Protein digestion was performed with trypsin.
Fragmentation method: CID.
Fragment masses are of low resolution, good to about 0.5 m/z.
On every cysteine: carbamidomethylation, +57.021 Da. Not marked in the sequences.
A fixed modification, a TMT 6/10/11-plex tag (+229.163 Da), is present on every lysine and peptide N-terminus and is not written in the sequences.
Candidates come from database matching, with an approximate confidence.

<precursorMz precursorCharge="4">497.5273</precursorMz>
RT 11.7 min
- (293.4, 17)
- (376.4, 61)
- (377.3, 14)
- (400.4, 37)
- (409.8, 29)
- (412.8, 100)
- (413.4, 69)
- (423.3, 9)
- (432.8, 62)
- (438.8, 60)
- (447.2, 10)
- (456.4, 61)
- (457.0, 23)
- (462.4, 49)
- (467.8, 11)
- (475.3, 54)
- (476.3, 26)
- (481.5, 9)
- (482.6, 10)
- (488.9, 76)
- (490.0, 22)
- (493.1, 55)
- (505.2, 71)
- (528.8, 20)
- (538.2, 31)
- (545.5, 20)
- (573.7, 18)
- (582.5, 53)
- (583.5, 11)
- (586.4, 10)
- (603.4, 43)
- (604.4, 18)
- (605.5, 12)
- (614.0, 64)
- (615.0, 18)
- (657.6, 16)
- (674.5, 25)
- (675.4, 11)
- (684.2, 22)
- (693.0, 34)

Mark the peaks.
m/z 376.4: y1
m/z 475.3: y2
m/z 603.4: y3
m/z 674.5: y4
m/z 582.5: y8^2+
m/z 412.8: b5^2+
m/z 481.5: b6^2+
m/z 545.5: b7^2+
m/z 614.0: b8^2+
m/z 657.6: b9^2+
m/z 438.8: b9^3+
m/z 693.0: b10^2+
m/z 586.4: y3-NH3
m/z 493.1: prec-H2O^4+
m/z 377.3: y1 isotope
m/z 604.4: y3 isotope
m/z 675.4: y4 isotope

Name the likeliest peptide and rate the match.
ERPPDHQHSAQVK
Assignment confidence: 99%

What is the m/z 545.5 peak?
The peak at m/z 545.5 is b7^2+: the first 7 residues (ERPPDHQ), charge 2+.

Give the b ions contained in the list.
b5, b6, b7, b8, b9 and b10.